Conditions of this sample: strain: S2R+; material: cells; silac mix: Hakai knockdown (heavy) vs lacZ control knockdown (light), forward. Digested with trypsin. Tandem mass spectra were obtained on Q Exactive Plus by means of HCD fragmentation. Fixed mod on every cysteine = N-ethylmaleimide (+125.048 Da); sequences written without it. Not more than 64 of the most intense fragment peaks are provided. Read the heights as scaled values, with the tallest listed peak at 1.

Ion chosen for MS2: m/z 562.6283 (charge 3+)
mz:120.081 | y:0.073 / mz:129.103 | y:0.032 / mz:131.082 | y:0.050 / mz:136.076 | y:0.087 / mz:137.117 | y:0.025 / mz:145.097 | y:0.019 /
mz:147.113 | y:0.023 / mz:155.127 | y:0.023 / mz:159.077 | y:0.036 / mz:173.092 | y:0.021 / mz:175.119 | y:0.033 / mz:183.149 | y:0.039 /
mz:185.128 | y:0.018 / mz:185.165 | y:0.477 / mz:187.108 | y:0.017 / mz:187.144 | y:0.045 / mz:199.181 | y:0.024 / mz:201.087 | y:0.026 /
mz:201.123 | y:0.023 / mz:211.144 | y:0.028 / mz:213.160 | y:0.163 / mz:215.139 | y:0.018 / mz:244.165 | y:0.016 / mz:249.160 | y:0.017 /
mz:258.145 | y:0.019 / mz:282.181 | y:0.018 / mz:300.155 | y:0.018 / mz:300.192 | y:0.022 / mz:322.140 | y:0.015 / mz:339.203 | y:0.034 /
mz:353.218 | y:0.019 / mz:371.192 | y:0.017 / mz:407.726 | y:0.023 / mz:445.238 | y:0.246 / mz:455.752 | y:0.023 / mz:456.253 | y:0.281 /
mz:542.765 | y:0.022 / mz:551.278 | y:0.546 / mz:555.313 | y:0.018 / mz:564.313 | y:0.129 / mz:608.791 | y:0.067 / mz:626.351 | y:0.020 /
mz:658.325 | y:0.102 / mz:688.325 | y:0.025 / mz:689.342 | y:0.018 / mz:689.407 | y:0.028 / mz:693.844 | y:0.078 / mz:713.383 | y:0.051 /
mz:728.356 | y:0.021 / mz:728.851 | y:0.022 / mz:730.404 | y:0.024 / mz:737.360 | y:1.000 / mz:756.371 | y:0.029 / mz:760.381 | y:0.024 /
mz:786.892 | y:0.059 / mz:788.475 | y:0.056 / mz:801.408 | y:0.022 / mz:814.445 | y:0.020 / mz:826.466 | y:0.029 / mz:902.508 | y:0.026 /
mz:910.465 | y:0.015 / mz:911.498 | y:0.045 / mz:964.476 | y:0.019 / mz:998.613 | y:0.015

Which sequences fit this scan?
LVSAVDPDLREAMNR
Certainty: 0.99
Competing matches: none close

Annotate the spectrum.
- 737.360: y(13)^2
- 551.278: y(9)^2
- 185.165: a(2)
- 445.238: y(7)^2
- 213.160: b(2)
- 658.325: y(11)^2
- 693.844: y(12)^2
- 608.791: y(10)^2
- 786.892: y(14)^2
- 131.082: internal SA-CO
- 159.077: internal SA
- 175.119: y(1)
- 201.087: internal EA
- 542.765: y(9)-NH3^2
- 728.851: y(13)-NH3^2
- 300.192: b(3)
- 173.092: internal EA-CO
- 728.356: y(13)-H2O^2
- 258.145: internal VSA
- 353.218: b(4)-H2O
- 282.181: b(3)-H2O
- 187.108: internal VS

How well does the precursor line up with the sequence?
The calculated m/z equals 562.6262; accordingly, the error equals +3.8 ppm.